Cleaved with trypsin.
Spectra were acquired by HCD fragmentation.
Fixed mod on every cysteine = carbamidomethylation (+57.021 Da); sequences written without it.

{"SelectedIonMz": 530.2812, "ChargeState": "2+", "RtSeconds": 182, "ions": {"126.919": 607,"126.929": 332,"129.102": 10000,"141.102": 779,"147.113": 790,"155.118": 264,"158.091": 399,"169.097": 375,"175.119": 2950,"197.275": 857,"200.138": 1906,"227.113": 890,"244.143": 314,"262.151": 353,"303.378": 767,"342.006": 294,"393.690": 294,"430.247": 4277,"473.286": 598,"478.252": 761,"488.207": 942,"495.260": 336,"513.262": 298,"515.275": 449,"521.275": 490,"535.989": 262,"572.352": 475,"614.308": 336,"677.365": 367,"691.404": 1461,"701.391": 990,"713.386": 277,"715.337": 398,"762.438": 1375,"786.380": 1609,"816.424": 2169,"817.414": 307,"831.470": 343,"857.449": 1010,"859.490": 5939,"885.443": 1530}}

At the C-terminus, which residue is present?
Arginine, i.e. R.

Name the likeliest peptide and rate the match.
SRDEVQAVR 99%

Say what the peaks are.
y1: 175.119
y4: 473.286
y5: 572.352
y6: 701.391
y7: 816.424
b2: 244.143
b4: 488.207
b6: 715.337
b7: 786.380
b7 2+: 393.690
b8: 885.443
y1-NH3: 158.091
y8-NH3 2+: 478.252
b2-NH3: 227.113
a8: 857.449
parent-H2O 2+: 521.275

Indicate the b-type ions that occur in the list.
b2, b4, b6, b7 and b8.

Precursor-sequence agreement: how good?
Calculation gives m/z 530.2807, hence an error of +0.9 ppm.